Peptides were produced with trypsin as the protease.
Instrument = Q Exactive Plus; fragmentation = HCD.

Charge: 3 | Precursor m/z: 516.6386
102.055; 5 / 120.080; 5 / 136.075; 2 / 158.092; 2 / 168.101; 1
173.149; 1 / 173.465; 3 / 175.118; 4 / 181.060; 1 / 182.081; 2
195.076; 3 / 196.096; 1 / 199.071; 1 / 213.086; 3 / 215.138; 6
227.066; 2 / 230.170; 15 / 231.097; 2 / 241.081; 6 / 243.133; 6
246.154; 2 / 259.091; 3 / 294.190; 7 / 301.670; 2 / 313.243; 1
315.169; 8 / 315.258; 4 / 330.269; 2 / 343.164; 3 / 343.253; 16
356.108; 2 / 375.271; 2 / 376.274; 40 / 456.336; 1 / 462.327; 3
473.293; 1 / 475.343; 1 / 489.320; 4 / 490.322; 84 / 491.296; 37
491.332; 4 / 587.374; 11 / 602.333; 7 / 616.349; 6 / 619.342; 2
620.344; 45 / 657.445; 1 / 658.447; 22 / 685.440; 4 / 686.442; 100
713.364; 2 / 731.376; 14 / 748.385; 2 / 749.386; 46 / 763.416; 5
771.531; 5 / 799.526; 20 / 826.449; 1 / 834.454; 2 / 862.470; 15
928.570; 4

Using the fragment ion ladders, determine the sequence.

At charge 3+, a precursor m/z of 516.6386 gives a neutral mass of 1546.894 Da.

y ions, from the C-terminus, starting at water plus a proton (19.018):
y1 376.274: +357.256 = K(+229.16)
y3 620.344: +244.070 = a gap that could be D + E, or M(+15.99) + P
y4 749.386: +129.042 = E
y5 862.470: +113.084 = L/I
From: last y ion; to: whole peptide (MH+); difference: 685.43 = a gap, not read here

Reading from the N-terminal end, the b series starts at a proton (1.007):
b1 343.253: +342.246 = L/I with the terminal +229.16
b2 490.322: +147.069 = F
b3 587.374: +97.052 = P
b4 686.442: +99.068 = V
b5 799.526: +113.084 = L/I
b6 928.570: +129.044 = E
Subtracting water and the last b ion from MH+: 601.32 = a gap, not read here

So far the sequence reads [+229.1629]-LFPVLE<gap 244.070>K[+229.1629], with masses in place of the unread parts. I and L are not distinguished.

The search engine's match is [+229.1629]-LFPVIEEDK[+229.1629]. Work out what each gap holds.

Gap 244.070 -> ED (244.070)
The peptide's calculated mass is 1546.901 Da.

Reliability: 99%
Fragment matches: 376.274 (y1), 246.154 (y2^2), 620.344 (y3), 749.386 (y4), 862.470 (y5), 343.253 (b1), 490.322 (b2), 587.374 (b3), 686.442 (b4), 799.526 (b5), 928.570 (b6), 473.293 (y2-H2O), 602.333 (y3-H2O), 301.670 (y3-H2O^2), 731.376 (y4-H2O), 315.258 (a1), 462.327 (a2), 658.447 (a4), 771.531 (a5), 215.138 (IE-CO internal), 231.097 (EE-CO internal), 241.081 (EE-H2O internal), 243.133 (IE internal), 259.091 (EE internal), 102.055 (immonium E), 120.080 (immonium F), 230.170 (whole tag)